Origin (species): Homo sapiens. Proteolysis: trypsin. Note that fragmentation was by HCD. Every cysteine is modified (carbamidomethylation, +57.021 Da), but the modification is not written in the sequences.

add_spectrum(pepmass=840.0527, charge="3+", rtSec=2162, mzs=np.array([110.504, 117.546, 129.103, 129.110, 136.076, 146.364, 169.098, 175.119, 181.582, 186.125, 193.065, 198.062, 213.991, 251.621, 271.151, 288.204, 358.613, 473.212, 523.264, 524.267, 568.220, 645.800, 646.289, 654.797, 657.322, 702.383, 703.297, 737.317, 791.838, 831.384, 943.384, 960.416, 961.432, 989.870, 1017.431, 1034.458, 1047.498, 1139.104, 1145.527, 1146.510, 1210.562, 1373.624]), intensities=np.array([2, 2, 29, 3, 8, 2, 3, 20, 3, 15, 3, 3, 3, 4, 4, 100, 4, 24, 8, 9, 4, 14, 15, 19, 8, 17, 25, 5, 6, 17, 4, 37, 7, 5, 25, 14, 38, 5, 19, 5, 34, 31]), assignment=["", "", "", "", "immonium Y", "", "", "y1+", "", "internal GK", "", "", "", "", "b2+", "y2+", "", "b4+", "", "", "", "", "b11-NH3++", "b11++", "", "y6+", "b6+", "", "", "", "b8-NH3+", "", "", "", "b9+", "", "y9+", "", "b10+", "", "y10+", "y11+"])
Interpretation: NRSDTEQEGKYYSEEAEVDLR - near certain
Mods: none | Elemental formula: C104H160N30O43 | Intensity explained: 66% | Bonds covered: 10 of 20 | Precursor neutral mass: 2517.136 Da